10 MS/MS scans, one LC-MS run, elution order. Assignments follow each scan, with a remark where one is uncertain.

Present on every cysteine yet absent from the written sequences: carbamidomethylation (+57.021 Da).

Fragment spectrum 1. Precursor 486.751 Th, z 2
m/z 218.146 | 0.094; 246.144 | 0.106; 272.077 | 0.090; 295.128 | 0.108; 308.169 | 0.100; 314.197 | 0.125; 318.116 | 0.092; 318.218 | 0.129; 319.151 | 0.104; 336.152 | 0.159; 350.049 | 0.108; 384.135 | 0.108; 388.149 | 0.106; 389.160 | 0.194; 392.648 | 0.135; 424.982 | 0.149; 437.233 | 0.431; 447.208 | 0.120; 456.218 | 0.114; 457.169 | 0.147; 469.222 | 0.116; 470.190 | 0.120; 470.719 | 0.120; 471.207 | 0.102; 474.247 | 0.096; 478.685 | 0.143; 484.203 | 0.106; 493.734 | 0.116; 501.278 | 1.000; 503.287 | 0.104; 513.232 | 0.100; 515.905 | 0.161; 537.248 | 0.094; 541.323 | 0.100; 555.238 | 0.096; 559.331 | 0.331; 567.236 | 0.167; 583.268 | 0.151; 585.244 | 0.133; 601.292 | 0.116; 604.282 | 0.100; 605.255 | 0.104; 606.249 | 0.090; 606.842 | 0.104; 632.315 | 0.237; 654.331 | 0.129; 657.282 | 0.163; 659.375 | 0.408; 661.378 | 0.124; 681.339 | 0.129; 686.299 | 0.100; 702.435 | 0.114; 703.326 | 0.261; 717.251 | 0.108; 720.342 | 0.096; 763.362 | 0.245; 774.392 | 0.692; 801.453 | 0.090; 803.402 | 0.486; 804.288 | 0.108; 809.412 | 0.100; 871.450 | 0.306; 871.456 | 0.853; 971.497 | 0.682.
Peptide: TPDQ[Deamidated]AAAVAK (favoured)
Annotated peaks: 218.146 is y2, 567.236 is b6-H2O, 585.244 is b6, 659.375 is y7, 774.392 is y8, 871.450 is y9

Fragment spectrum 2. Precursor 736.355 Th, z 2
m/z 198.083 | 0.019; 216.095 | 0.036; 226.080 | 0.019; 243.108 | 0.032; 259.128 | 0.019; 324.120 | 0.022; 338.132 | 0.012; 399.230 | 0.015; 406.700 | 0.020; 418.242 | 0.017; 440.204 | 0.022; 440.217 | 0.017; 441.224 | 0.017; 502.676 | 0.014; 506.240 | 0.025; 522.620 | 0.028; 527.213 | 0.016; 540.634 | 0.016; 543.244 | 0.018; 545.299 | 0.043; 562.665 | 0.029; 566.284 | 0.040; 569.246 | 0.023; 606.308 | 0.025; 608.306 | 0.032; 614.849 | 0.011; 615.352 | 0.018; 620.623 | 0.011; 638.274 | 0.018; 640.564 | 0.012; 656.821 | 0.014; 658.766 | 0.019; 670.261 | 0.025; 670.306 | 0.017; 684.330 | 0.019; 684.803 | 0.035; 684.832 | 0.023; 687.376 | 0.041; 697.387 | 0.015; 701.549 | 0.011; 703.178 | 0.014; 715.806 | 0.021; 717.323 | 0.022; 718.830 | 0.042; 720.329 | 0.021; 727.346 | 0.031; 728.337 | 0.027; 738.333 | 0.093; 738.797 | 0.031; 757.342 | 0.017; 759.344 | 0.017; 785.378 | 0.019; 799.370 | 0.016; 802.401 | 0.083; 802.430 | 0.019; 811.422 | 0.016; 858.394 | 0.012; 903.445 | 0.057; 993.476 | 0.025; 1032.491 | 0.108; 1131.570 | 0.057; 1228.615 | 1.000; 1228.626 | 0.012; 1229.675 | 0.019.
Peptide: NQ[Deamidated]PVETDAAQQAAK (uncertain); else N[Deamidated]QPVETDAAQQAAK (uncertain)
Localization is not certain.
Annotated peaks (best match): 216.095 is a2, 226.080 is b2-H2O, 324.120 is b3-NH3, 440.217 is b4, 545.299 is y5, 566.284 is y11++, 569.246 is b5, 606.308 is y12-NH3++, 670.306 is b6, 687.376 is y7, 727.346 is precursor-H2O++, 785.378 is y8-NH3, 802.401 is y8, 903.445 is y9, 1032.491 is y10, 1131.570 is y11, 1228.615 is y12

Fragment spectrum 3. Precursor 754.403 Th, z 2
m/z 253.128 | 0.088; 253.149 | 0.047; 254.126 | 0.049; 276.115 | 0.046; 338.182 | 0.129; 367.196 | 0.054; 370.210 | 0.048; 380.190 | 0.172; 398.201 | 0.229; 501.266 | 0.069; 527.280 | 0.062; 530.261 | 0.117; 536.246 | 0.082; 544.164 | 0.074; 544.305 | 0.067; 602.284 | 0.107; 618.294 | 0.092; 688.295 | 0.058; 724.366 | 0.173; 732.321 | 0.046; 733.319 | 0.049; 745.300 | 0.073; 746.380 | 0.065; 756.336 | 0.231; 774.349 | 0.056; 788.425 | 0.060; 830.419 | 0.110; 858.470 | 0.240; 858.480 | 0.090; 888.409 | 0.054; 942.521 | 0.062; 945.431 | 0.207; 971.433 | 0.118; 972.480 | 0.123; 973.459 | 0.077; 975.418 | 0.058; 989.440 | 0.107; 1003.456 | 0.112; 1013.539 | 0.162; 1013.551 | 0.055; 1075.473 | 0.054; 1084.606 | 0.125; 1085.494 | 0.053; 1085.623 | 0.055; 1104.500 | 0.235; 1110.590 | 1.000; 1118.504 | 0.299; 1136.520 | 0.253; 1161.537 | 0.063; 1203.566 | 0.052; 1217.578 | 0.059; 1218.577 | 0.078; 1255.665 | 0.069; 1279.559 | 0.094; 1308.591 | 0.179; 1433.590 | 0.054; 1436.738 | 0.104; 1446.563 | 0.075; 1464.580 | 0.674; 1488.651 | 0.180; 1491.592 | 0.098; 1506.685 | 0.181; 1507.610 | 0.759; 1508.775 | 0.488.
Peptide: APASAPPPVLAPADPH (favoured)
Annotated peaks: 253.128 is y2, 370.210 is a5, 380.190 is b5-H2O, 398.201 is b5, 536.246 is y5, 788.425 is b9, 1013.539 is y10, 1110.590 is y11, 1255.665 is b14, 1436.738 is y15

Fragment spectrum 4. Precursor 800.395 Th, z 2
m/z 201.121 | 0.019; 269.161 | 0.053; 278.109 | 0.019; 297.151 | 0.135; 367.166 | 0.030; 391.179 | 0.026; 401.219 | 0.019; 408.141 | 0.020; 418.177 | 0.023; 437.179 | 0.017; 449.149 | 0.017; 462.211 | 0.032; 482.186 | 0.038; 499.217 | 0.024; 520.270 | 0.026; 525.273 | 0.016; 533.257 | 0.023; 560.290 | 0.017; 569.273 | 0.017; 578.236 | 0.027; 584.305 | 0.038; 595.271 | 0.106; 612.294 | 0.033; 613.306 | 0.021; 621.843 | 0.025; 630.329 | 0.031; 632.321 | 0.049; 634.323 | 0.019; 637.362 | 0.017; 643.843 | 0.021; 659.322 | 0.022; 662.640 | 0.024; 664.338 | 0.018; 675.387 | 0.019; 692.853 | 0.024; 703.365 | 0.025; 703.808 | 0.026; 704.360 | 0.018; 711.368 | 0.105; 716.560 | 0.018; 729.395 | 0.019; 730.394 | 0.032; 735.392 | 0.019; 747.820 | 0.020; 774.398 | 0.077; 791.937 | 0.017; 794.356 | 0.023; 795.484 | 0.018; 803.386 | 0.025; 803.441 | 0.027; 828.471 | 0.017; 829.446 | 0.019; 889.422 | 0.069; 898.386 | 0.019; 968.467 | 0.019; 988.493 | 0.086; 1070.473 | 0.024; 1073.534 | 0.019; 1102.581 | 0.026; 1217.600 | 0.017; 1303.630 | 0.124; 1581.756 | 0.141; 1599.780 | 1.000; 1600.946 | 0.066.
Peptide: VNDRFGHAAGDEALK (favoured)
Annotated peaks: 632.321 is b5, 703.365 is y7, 774.398 is y8, 968.467 is b9, 1599.780 is precursor

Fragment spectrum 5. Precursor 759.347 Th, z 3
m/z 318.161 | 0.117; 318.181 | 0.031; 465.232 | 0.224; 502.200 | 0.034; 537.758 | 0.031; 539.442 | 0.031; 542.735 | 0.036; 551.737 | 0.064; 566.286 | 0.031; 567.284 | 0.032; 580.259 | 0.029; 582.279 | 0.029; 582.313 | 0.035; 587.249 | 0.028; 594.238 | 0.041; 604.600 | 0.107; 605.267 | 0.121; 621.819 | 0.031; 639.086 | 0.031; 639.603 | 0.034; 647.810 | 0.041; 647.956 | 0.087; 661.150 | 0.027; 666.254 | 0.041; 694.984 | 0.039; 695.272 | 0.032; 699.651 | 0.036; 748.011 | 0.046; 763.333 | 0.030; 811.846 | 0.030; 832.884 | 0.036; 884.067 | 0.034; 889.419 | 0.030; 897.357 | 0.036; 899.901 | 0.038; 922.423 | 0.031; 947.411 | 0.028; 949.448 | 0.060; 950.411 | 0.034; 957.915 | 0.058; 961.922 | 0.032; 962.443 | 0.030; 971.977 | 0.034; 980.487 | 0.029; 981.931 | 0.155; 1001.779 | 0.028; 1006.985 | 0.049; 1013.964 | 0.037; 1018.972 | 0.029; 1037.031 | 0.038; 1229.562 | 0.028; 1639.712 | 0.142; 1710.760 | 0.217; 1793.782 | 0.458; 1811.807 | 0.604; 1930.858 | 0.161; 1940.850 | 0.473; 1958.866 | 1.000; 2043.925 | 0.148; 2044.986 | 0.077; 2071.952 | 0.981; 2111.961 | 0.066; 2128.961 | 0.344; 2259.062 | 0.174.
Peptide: MHTDHAFYVGGTHANATFLGE (probable)
Annotated peaks: 318.161 is y3, 318.181 is internal FLG, 465.232 is y4, 502.200 is b8++, 542.735 is b9-H2O++, 551.737 is b9++, 566.286 is y5, 580.259 is b10++, 763.333 is b14++, 811.846 is b15-NH3++, 1639.712 is b15, 1710.760 is b16, 1793.782 is b17-H2O, 1811.807 is b17, 1940.850 is b18-H2O, 1958.866 is b18, 2071.952 is b19, 2111.961 is b20-NH3, 2128.961 is b20

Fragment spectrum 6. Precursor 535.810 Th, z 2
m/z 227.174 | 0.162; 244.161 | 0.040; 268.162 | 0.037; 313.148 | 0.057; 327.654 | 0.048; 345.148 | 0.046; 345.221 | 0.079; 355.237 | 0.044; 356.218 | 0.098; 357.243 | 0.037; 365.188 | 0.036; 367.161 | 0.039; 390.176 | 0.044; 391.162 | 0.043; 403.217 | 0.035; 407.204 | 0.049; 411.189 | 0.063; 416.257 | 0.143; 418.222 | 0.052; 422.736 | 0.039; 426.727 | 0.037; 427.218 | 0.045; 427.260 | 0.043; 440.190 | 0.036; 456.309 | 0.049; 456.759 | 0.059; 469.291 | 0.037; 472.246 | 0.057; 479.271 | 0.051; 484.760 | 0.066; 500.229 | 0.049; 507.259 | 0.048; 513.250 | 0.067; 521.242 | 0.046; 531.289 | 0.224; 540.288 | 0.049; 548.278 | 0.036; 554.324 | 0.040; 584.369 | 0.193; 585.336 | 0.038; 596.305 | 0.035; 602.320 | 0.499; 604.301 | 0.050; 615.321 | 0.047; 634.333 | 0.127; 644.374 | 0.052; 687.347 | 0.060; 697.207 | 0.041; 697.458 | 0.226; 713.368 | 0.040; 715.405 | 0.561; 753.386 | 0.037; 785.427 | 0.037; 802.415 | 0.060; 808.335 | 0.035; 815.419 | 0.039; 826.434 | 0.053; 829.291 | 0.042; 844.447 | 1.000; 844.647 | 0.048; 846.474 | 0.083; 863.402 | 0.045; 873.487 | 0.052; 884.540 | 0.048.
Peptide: unassigned

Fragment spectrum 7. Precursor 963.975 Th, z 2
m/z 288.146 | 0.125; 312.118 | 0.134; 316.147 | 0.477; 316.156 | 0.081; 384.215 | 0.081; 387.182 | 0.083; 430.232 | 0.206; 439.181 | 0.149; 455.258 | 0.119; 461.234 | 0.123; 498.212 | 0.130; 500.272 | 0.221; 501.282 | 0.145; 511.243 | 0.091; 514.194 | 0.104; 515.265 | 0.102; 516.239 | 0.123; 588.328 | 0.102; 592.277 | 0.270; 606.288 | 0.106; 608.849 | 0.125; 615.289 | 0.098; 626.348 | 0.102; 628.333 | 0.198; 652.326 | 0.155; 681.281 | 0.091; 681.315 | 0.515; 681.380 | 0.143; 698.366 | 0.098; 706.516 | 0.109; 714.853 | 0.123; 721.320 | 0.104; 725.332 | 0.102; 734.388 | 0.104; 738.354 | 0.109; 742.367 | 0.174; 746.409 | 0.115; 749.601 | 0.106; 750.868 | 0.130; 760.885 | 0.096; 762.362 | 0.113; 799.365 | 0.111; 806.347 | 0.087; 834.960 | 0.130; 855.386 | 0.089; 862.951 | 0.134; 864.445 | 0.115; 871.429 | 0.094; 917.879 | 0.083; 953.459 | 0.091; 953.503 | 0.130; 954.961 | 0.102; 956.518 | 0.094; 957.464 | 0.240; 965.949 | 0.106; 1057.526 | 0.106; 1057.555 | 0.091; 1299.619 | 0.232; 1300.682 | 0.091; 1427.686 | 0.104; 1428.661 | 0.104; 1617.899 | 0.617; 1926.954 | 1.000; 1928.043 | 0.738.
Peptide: SDLLAQNQ[Deamidated]VYLGDAGAYK (favoured); else SDLLAQN[Deamidated]QVYLGDAGAYK (outside chance)
Localization is not certain.
Annotated peaks (best match): 316.147 is b3, 500.272 is b5, 606.288 is y6-H2O, 628.333 is b6, 681.315 is y7, 742.367 is b7, 862.951 is y16++, 871.429 is b8, 953.459 is b9-NH3, 954.961 is precursor-H2O++, 957.464 is y9, 1299.619 is y12, 1427.686 is y13, 1926.954 is precursor

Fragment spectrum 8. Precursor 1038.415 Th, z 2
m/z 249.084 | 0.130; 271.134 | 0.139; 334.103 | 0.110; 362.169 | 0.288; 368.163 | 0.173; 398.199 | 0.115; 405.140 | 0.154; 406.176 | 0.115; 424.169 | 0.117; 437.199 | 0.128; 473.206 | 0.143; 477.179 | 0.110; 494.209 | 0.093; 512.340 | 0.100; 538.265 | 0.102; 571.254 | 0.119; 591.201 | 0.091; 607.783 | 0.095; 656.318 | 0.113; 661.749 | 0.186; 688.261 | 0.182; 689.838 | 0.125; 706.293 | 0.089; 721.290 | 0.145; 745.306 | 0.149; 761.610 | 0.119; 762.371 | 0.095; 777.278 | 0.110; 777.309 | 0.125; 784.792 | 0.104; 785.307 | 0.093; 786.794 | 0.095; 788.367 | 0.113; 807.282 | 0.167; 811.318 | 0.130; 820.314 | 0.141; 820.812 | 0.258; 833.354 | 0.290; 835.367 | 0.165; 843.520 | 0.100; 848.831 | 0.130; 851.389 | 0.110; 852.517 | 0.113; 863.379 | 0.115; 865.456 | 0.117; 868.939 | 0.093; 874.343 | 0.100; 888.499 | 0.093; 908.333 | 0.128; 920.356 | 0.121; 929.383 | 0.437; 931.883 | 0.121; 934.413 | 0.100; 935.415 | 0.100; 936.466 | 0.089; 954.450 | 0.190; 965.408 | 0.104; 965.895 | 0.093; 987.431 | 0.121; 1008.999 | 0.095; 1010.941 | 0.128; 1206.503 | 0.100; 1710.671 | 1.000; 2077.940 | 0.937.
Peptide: TM[Oxidation]IPCDVTDDASMDAAFAE (favoured)
Annotated peaks: 362.169 is b3, 437.199 is y4, 833.354 is b7, 934.413 is b8, 935.415 is b8 isotope, 1710.671 is b16

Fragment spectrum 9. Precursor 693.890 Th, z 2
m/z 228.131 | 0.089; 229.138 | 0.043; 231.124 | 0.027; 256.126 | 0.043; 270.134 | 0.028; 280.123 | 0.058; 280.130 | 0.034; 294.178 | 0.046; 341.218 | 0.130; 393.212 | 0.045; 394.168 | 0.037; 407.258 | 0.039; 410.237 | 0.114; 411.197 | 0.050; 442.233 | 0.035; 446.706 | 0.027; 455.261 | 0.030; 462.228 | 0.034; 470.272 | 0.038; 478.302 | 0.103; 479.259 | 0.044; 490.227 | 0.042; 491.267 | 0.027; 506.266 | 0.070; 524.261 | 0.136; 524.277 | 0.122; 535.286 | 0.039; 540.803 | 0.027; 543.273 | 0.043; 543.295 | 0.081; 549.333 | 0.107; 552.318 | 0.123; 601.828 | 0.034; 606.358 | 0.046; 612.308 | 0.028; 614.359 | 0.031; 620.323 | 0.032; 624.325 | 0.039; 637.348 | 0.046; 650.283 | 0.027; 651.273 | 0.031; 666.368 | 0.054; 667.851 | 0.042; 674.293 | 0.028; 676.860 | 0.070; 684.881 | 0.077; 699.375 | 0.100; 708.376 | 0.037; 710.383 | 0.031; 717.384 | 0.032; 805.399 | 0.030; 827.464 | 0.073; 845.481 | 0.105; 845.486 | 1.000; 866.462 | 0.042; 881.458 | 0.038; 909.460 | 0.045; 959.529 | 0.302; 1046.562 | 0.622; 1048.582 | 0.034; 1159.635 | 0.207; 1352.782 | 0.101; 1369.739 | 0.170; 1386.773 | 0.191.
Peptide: LNLSNPAQAALFK (secure)
Annotated peaks: 228.131 is b2, 294.178 is y2, 341.218 is b3, 410.237 is b4-H2O, 411.197 is internal NPAQ, 478.302 is y4, 524.277 is b5-H2O, 549.333 is y5, 637.348 is y12++, 684.881 is precursor-H2O++, 710.383 is b7, 845.486 is y8, 959.529 is y9, 1046.562 is y10, 1159.635 is y11, 1386.773 is precursor

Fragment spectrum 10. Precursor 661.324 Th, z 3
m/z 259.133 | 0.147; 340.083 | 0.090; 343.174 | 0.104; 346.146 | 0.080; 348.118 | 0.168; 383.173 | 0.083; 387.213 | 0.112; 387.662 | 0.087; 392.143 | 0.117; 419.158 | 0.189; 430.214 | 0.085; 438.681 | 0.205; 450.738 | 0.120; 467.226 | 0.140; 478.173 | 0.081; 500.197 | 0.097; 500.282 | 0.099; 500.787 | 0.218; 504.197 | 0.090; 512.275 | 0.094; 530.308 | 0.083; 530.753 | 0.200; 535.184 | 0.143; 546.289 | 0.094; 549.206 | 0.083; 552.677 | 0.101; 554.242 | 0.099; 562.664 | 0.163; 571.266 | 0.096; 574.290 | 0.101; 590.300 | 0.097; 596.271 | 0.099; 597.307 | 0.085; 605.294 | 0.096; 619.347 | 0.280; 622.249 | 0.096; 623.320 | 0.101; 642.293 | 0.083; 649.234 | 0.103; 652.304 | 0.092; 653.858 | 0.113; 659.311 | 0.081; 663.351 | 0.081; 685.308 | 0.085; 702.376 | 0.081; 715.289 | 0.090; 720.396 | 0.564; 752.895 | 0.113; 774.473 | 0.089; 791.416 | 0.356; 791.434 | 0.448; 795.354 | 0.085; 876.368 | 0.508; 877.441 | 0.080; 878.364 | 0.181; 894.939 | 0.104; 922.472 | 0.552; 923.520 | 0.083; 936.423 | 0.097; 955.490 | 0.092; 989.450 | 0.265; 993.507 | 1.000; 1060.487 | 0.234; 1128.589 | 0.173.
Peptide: IGCM[Oxidation]VNGAGLAMATMDIIK (probable)
Annotated peaks: 387.213 is y7-H2O++, 419.158 is internal ATMD, 478.173 is b4, 619.347 is y5, 720.396 is y6, 752.895 is y15++, 791.434 is y7, 876.368 is b9, 922.472 is y8, 989.450 is b10, 993.507 is y9, 1060.487 is b11

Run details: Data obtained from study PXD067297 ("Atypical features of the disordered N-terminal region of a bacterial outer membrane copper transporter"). organism=Caulobacter vibrioides NA1000. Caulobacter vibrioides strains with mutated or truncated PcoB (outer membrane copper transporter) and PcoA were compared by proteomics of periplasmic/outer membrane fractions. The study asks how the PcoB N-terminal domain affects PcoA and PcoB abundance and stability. Experimental condition: strain: NA1000; medium: PYE. The protease here was trypsin. Spectra from timsTOF Pro.